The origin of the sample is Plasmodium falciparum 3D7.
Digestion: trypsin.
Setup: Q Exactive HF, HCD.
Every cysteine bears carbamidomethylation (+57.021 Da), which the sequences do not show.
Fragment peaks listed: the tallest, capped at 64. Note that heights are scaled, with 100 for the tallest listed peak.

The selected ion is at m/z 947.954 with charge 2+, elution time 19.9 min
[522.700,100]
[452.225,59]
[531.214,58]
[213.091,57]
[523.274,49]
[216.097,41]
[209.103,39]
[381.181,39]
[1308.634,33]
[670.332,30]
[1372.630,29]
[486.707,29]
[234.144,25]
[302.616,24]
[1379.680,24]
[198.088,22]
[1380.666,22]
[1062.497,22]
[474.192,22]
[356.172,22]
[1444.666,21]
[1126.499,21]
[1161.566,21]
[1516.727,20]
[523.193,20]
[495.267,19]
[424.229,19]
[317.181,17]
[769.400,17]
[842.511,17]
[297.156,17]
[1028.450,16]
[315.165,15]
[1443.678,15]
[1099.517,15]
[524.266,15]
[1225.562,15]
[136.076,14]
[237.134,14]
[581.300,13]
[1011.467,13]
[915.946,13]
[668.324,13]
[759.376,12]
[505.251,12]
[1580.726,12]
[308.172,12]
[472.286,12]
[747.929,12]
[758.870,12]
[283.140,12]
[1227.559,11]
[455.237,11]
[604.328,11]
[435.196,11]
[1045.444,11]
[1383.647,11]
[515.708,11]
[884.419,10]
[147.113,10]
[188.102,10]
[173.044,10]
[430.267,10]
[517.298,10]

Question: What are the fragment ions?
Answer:
147.113,y1
234.144,y2
381.181,y3
581.300,y5
668.324,y6
1011.467,y10
1126.499,y11
1225.562,y12
1372.630,y13
1443.678,y14
1580.726,y15
216.097,b2
315.165,b3
452.225,b4
670.332,b6
769.400,b7
884.419,b8
1099.517,b11
1227.559,b12
317.181,y3-CH4SO
430.267,y4-CH4SO
517.298,y5-CH4SO
604.328,y6-CH4SO
1062.497,y11-CH4SO
1161.566,y12-CH4SO
1308.634,y13-CH4SO
1379.680,y14-CH4SO
1516.727,y15-CH4SO
198.088,b2-H2O
297.156,b3-H2O
435.196,b4-NH3
505.251,b5-H2O
1383.647,b14-H2O
188.102,a2
424.229,a4
915.946,precursor-CH4SO^2
308.172,internal-VHA
356.172,internal-HAF
455.237,internal-VHAF

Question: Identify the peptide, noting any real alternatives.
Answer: NTVHAFVDSGAQSSIM(+15.99)SK (very high)

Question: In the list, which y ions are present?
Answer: y1, y2, y3, y5, y6, y10, y11, y12, y13, y14 and y15.

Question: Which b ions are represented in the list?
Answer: b2, b3, b4, b6, b7, b8, b11 and b12.

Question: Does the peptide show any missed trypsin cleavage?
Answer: None present.